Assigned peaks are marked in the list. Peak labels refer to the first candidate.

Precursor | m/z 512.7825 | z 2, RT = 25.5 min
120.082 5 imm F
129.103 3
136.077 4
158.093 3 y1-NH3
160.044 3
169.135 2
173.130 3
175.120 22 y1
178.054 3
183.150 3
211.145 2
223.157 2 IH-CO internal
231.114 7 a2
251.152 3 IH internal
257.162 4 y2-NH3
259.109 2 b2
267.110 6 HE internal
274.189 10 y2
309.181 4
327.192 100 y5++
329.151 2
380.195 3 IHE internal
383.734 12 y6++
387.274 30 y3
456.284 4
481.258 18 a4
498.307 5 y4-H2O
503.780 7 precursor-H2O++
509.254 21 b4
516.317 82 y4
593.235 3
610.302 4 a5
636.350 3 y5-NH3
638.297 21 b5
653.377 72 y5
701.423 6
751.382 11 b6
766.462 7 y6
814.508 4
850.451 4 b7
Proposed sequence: (-17.03)-QFIHEIVR (0.99)
Modified residues: cyclisation to pyroglutamate on the N-terminus | Elemental formula: C48H73N13O12 | Error: +0.3 ppm | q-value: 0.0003 | Measured neutral mass: 1023.550 Da | Order not shown by the fragments: Q1-F2

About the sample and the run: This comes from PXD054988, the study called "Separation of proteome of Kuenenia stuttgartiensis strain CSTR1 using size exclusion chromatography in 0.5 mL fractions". Organism of origin: Candidatus Kuenenia stuttgartensis. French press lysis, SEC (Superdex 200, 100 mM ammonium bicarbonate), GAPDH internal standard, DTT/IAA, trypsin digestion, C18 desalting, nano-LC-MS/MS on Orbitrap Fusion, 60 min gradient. Sample details: run type: fraction series; strain: CSTR1; material: cell extract; extract: size exclusion fraction F3 (0.5 mL); fraction: F3. Protein cleavage by trypsin. Instrument and fragmentation method: Orbitrap Fusion, HCD.